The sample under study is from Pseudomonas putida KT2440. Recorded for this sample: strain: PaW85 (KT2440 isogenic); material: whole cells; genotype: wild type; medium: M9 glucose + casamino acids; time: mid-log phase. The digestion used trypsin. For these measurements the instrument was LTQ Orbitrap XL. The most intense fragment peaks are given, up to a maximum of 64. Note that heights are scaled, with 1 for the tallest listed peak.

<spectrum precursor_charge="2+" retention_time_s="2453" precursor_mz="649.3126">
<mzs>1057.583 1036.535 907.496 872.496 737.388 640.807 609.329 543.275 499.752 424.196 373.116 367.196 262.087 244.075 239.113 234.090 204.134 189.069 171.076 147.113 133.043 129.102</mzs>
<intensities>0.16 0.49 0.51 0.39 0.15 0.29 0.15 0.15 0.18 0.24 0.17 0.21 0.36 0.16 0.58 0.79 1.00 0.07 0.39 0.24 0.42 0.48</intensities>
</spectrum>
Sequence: C(cam)TEGLQNKYGK [99%]
Modified residues: carbamidomethylation on C1
Formula: C54H88N16O19S
Mass error: -2.0 ppm
Matched intensity: 72%
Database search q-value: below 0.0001
Source protein: 2-oxoisovalerate dehydrogenase subunit beta (bkdAB, Q88EQ1)
Residues: 42-52
Organism: Pseudomonas putida
Observed mass: 1296.611 Da
Residues the ladder does not order: C1-T2, G4-L5, N7-K8
Fragment annotation: 204.13 is y2 | 234.09 is a2 | 907.50 is y8 | 1036.54 is y9 | 129.10 is y1-H2O | 133.04 is a1 | 262.09 is b2 | 640.81 is parent-NH3^2+ | 147.11 is y1 | 367.20 is y3 | 373.12 is b3-H2O | 244.08 is b2-H2O | 737.39 is y6 | 609.33 is y5